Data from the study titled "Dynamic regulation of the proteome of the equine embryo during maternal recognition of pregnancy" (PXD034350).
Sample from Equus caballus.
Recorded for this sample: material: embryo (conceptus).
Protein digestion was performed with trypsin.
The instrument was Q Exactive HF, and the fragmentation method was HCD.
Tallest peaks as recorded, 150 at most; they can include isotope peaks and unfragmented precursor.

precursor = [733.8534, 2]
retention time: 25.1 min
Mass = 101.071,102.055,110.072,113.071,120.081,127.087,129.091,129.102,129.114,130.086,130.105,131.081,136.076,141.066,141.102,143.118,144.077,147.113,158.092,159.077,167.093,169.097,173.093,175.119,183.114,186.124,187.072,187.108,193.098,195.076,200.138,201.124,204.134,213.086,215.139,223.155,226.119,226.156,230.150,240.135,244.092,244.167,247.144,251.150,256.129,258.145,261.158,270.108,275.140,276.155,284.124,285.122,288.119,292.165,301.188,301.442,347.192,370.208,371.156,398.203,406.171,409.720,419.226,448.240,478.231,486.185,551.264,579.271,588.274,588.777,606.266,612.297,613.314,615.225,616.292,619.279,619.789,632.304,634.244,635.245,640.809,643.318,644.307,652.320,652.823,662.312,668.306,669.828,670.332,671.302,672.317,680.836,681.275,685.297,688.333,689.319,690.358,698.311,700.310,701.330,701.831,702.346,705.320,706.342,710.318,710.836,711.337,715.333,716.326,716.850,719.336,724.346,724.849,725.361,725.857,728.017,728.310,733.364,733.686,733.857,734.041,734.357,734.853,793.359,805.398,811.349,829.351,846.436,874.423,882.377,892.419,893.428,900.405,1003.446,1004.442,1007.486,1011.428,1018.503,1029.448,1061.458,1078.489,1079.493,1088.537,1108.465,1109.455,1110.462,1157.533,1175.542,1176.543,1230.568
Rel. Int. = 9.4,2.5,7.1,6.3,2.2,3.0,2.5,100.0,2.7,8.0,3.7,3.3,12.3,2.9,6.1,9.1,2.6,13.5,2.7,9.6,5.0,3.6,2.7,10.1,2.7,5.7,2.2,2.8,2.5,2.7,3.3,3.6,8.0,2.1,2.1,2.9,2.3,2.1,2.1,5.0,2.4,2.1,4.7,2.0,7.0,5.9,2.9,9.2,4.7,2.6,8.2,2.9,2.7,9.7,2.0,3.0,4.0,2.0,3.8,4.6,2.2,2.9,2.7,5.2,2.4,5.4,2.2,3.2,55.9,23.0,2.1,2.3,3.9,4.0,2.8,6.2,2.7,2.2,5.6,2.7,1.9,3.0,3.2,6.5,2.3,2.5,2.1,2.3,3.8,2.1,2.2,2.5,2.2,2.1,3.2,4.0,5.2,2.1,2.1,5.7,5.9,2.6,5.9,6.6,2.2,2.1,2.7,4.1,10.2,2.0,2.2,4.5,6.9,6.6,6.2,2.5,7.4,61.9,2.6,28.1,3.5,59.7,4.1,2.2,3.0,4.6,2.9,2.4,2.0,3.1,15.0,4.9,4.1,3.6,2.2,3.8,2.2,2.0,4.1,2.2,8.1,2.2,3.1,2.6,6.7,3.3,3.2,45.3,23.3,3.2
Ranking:
- YKPE(+57.02)SDELTAEK: 90%
Modifications: carbamidomethylation on E4
Formula: C63H99N15O25
Theoretical neutral mass: 1465.6937 Da
Precursor error: -1.0 ppm
Backbone bonds with an ion: 9 of 11
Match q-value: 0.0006
From protein: Protein disulfide-isomerase (P4HB, A0A9L0RNA6)
Species: Equus caballus
Neutral mass: 1465.692 Da
Residues the ladder does not order: D6-L8
Interpreted peaks: 102.055 imm. E; 129.102 y1-H2O; 130.086 y1-NH3; 130.105 y1-H2O isotope; 136.076 imm. Y; 147.113 y1; 258.145 y2-H2O; 275.140 b2-NH3; 276.155 y2; 292.165 b2; 347.192 y3; 371.156 internal PE(+57.02)S; 448.240 y4; 486.185 internal PE(+57.02)SD; 579.271 y10-H2O^2+; 588.274 y10^2+; 588.777 y10^2+ isotope; 615.225 internal PE(+57.02)SDE; 643.318 y11-H2O^2+; 644.307 b5-H2O; 652.320 y11^2+; 652.823 y11^2+ isotope; 662.312 b5; 724.849 p-H2O^2+; 728.310 internal PE(+57.02)SDEL; 733.857 p^2+; 805.398 y7; 892.419 y8; 893.428 y8 isotope; 1061.458 y9-NH3; 1078.489 y9; 1079.493 y9 isotope; 1157.533 y10-H2O; 1175.542 y10; 1176.543 y10 isotope